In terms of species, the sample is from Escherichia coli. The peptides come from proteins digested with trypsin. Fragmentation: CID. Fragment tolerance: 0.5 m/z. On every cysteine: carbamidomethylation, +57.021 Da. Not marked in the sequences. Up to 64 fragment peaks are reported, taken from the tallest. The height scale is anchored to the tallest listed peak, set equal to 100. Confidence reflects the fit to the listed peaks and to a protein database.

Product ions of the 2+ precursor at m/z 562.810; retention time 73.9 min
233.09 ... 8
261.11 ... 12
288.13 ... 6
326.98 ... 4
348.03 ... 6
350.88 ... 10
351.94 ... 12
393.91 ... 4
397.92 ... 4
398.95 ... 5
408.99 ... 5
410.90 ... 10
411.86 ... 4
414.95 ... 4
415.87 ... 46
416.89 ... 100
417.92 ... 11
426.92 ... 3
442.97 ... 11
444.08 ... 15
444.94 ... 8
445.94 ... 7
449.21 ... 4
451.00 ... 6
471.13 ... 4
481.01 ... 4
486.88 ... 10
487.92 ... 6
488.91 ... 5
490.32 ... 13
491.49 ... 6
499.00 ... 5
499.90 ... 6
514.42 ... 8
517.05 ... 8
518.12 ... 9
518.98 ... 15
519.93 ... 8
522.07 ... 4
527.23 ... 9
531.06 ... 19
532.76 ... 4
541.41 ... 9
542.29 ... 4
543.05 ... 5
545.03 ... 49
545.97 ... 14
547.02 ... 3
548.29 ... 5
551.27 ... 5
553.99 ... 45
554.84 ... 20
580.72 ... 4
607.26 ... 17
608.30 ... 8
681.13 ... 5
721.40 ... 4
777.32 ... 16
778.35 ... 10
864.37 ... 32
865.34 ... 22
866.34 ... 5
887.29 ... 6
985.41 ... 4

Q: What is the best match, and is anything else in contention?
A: M[Oxidation]LSGLYGVLR [99%]

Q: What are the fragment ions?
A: a2 = 233.09; b2 = 261.11; y2 = 288.13; b3 = 348.03; y4 = 444.08; b5 = 518.12; precursor-H2O^2 = 553.99; y5 = 607.26; y5 M+1 = 608.30; b6 = 681.13; y7 = 777.32; y7 M+1 = 778.35; y8 = 864.37; y8 M+1 = 865.34

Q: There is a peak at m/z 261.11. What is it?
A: Assignment for m/z 261.11: b2, i.e. the first 2 residues (ML), charge 1+.